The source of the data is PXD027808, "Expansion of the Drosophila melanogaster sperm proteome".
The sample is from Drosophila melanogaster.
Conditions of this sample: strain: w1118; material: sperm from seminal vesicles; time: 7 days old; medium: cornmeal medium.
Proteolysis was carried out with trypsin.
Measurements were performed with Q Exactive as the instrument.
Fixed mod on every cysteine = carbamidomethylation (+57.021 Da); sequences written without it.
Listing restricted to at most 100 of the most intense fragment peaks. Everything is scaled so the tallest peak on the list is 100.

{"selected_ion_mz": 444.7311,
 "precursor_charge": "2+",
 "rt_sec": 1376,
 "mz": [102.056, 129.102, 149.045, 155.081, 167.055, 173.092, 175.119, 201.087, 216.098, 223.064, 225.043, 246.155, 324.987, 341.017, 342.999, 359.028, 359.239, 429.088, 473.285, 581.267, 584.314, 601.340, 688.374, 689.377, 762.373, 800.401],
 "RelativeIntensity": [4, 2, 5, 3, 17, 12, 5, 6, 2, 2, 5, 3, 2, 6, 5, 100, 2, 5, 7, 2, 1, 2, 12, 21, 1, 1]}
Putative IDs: {"AESQNLAR": "99%"}
Elemental formula: C35H61N13O14
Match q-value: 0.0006
Marked peaks: a_2 = 173.09; y_6 = 688.37; y_4 = 473.29; b_2 = 201.09; y_1 = 175.12; immonium E = 102.06; y_2 = 246.16; y_5 = 601.34; y_3 = 359.24; y_5-NH3 = 584.31